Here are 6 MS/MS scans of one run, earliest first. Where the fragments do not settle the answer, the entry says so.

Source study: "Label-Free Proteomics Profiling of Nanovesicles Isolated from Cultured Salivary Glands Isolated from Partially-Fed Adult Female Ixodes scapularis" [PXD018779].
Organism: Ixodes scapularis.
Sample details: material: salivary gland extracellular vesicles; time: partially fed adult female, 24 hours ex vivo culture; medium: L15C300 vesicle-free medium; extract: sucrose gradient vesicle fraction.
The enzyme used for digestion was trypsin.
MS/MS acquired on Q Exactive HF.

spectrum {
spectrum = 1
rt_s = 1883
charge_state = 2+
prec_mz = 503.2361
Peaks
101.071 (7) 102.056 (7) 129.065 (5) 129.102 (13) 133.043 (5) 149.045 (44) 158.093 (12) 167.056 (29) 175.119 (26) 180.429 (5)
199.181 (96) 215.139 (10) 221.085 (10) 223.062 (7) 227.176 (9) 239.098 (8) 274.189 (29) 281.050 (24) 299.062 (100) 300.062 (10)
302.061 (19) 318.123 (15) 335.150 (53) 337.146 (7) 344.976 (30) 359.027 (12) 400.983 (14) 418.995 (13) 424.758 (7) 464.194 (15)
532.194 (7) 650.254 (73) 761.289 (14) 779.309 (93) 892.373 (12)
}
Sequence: LLEQCDER
Confidence in the match: likely
Fragment matches: y1 +R (175.119) | y5 (650.254) | y6 +E (779.309) | y7 +L (892.373) | b2 +LL (227.176) | y1-NH3 (158.093) | y6-H2O (761.289) | a2 (199.181) | Imm-Q (101.071) | Imm-E (102.056)

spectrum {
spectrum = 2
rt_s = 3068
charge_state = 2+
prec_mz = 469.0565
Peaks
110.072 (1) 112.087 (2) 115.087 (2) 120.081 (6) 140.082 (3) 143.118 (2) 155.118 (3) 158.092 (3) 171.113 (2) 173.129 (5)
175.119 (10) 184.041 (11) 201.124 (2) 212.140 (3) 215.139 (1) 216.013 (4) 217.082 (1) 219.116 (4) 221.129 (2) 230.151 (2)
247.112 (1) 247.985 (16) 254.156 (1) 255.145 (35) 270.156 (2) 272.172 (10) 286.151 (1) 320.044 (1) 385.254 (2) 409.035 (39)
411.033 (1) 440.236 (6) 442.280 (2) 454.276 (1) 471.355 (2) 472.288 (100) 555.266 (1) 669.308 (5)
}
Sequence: unknown

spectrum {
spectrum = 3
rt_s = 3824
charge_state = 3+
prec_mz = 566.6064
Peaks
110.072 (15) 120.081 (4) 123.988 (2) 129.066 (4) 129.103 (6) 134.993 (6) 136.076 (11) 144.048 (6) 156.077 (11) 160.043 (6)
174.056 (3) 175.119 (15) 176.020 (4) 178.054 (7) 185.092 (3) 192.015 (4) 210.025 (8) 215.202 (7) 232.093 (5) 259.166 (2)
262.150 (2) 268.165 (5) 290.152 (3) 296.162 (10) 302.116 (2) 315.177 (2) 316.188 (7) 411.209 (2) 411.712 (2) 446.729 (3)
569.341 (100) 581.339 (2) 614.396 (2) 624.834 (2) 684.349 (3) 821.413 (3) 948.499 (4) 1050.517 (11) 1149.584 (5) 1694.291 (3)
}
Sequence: none found

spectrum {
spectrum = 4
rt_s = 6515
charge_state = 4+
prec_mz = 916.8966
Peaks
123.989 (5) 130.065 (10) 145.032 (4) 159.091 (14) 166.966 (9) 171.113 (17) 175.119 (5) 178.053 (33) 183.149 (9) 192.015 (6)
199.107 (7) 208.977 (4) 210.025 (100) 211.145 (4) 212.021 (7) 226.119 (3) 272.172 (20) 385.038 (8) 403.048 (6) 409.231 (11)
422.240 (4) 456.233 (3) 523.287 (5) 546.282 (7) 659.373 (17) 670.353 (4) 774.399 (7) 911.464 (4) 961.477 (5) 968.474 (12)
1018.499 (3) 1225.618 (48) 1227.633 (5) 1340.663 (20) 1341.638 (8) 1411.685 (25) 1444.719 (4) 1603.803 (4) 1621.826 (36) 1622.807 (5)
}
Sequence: unidentified

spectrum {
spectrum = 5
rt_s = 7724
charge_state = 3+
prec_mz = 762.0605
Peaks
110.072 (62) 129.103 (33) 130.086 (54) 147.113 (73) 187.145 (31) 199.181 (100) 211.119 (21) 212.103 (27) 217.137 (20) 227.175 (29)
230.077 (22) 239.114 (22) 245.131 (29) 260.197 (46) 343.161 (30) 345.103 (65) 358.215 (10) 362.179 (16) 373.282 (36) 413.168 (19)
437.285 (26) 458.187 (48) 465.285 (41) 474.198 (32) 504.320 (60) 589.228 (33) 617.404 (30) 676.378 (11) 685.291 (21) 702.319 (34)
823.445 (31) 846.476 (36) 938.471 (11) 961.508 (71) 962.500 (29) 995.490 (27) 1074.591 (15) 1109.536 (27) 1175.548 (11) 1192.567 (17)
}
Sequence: not identified
Seems to contain ions of: IITHPNFNGNTLDNDIMLIK (3+, m/z 761.73): y1 (147.113) | b2 (227.175) | y2 (260.197) | y3 (373.282) | b4 (465.285) | y4 (504.320) | y5 (617.404) | b6 (676.378) | b7 (823.445) | y7 (846.476) | y8 (961.508) | y9 (1074.591)

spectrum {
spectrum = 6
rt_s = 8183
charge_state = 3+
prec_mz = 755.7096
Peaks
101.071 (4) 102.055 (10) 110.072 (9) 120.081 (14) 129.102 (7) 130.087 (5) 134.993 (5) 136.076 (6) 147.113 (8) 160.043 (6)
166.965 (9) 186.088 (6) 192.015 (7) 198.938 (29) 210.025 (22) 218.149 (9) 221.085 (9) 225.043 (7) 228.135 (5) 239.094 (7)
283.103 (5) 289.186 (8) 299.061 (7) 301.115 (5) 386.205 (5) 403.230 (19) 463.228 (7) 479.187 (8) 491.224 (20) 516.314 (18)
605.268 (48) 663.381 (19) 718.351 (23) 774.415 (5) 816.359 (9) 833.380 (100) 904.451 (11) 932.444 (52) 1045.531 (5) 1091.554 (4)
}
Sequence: unassigned